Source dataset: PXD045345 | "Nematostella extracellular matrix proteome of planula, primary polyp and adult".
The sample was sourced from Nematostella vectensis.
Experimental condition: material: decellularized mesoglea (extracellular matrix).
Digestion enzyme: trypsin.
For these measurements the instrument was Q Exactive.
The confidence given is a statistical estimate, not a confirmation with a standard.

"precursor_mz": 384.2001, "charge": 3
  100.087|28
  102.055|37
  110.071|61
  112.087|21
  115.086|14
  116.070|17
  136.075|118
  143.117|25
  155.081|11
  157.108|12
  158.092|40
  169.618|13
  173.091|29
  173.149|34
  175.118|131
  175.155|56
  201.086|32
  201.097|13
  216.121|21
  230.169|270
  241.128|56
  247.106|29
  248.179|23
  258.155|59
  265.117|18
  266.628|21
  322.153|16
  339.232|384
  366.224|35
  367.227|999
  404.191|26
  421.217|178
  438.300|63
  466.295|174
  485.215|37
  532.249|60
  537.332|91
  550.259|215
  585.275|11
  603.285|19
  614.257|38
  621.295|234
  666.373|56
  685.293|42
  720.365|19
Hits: {"[TMT6plex]-HVAEYM[Oxidation]R": "99%"}
Mods: a TMT 6/10/11-plex tag on the N-terminus and oxidation on M6; Formula: C47[13C]4H80N13[15N]O14S; Calculated monoisotopic mass: 1149.5804 Da; Precursor mass error: -1.6 ppm; Intensity explained: 86%; Bond coverage: 6 of 6; Source protein: Large ribosomal subunit protein uL18 (NEMVEDRAFT_v1g179973, A7RMX8); Species: Nematostella vectensis; Order not fixed by the main ion series: none
Fragment annotation: 367.227 is b1; 339.232 is a1; 230.169 is intact tag; 621.295 is y5-CH4SO; 550.259 is y4-CH4SO; 421.217 is y3-CH4SO; 466.295 is b2; 175.118 is y1; 136.075 is Imm-Y; 537.332 is b3; 438.300 is a2; 110.071 is Imm-H; 258.155 is y2-CH4SO; 666.373 is b4; 685.293 is y5; 158.092 is y1-NH3; 614.257 is y4; 485.215 is y3; 102.055 is Imm-E; 201.086 is internal-AE; 173.091 is internal-AE-CO; 112.087 is Imm-R-NH3; 720.365 is y6-CH4SO; 322.153 is y2; 157.108 is y1-H2O